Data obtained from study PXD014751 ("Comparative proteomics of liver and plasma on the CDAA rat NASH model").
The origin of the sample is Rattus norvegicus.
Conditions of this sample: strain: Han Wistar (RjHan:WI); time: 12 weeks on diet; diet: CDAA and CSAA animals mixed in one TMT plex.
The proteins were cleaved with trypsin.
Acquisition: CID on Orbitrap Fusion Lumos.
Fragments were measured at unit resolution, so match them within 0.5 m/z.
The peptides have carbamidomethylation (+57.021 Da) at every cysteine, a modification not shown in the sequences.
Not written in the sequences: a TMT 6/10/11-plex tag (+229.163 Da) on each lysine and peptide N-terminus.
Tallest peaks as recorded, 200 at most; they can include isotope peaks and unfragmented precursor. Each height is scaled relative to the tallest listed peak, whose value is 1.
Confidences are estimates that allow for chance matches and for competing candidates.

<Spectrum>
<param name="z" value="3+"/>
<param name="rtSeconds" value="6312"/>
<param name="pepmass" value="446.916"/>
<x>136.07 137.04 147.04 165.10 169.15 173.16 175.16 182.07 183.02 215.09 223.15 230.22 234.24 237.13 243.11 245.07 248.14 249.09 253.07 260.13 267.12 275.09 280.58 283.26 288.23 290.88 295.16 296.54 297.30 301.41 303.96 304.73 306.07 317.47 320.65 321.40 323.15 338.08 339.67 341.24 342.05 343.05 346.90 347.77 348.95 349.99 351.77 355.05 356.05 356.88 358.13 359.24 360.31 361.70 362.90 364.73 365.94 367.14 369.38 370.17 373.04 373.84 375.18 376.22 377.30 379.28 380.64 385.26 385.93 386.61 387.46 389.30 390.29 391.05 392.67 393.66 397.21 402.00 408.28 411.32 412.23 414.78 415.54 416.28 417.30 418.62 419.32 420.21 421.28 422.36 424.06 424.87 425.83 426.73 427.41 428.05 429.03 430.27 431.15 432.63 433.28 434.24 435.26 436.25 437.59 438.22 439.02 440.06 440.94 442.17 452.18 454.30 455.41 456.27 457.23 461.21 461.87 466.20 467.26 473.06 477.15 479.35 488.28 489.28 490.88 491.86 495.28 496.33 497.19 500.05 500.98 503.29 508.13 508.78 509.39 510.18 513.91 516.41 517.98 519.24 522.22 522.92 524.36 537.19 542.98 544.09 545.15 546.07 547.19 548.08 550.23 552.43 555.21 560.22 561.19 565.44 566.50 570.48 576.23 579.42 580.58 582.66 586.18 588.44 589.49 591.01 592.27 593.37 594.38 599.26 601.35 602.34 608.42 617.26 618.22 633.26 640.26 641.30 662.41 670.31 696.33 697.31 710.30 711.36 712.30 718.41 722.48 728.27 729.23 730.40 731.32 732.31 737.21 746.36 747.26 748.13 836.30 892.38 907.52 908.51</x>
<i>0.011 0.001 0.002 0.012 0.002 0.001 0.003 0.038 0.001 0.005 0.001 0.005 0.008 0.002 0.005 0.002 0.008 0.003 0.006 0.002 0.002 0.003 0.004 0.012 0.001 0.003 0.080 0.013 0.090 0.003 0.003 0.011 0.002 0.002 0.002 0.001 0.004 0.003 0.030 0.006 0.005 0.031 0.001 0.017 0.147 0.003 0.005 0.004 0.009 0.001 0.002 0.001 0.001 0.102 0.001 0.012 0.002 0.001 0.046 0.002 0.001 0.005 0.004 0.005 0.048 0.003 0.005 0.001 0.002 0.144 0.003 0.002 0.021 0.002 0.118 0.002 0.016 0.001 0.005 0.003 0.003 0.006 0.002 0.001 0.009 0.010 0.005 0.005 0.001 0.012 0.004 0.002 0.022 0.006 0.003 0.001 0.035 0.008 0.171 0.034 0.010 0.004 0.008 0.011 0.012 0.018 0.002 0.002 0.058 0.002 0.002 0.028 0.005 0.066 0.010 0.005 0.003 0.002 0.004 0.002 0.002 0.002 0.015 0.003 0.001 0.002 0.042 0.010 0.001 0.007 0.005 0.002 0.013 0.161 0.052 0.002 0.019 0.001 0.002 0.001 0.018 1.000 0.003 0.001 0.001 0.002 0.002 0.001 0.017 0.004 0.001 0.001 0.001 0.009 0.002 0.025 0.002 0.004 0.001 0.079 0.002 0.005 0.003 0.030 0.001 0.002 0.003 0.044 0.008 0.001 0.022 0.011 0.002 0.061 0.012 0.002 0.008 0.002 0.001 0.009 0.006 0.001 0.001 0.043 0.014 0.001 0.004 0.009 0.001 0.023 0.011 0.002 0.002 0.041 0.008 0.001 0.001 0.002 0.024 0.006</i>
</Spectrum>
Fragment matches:
182.07	y1 +Y
295.16	y2 +I
617.26	y6
746.36	y7 +E
456.27	b2 +LI
593.37	b3 +H
297.30	b3++
361.70	b4++ +E
390.29	b5++ +G
907.52	b7 +GA
454.30	b7++
522.92	b8++ +H
348.95	b8+++
579.42	b9++ +I
386.61	b9+++
565.44	a3
457.23	b2 isotope
594.38	b3 isotope
618.22	y6 isotope
747.26	y7 isotope
908.51	b7 isotope
Assignment: LIHEGGAHIY
Confidence in the match: secure
PTMs: only the fixed ones
Chemical formula: C59[13C]4H96N15[15N]O16
Intensity explained: 55%
Bonds covered: 7 of 9
Protein match: NADPH--cytochrome P450 reductase (Por, P00388)
Species: Rattus norvegicus
Measured neutral mass: 1337.726 Da